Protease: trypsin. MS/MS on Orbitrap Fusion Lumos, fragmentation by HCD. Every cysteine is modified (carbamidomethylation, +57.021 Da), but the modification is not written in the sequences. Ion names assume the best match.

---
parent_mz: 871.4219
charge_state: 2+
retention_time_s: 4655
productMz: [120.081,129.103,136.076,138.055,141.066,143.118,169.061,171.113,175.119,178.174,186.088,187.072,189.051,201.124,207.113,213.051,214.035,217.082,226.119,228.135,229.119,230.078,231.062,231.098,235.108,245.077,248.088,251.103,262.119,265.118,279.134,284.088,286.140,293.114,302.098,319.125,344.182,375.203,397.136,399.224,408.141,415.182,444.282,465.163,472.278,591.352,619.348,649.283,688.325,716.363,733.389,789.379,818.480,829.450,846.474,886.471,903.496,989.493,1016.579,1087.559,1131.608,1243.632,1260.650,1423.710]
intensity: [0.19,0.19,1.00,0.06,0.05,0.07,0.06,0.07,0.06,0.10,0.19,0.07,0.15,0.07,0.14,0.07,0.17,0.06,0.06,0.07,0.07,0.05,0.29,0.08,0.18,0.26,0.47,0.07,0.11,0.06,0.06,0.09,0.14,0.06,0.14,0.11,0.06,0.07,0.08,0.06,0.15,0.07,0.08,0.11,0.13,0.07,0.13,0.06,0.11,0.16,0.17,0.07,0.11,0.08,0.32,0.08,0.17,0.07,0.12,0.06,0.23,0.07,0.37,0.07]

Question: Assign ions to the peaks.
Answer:
120.081  imm F
136.076  imm Y
143.118  IG-CO internal
171.113  IG internal
186.088  AN internal
201.124  LD-CO internal
207.113  YA-CO internal
217.082  DE-CO internal
228.135  NI internal
229.119  LD internal
230.078  y2-H2O
231.062  y2-NH3
231.098  TE internal
235.108  YA internal
245.077  DE internal
248.088  y2
262.119  FN internal
265.118  EY-CO internal
286.140  GLD internal
293.114  EY internal
302.098  y3-NH3
319.125  y3
344.182  TEI internal
375.203  IFN internal
399.224  IGLD internal
408.141  DEY internal
415.182  GLDE internal
444.282  a4
465.163  y4-NH3
472.278  b4
591.352  a5
619.348  b5
716.363  b6-NH3
733.389  b6
818.480  a7
829.450  b7-NH3
846.474  b7
886.471  b8-NH3
903.496  b8
1016.579  b9
1131.608  b10
1243.632  b11-NH3
1260.650  b11
1423.710  b12

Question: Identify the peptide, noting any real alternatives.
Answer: KTEIFNIGLDEYAND
Est. probability: 99%

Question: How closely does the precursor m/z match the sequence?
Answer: A theoretical m/z of 871.4176 puts the error at +4.9 ppm.

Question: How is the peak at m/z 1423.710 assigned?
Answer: The peak at m/z 1423.710 comes from b12, that is, the first 12 residues (KTEIFNIGLDEY), charge 1+.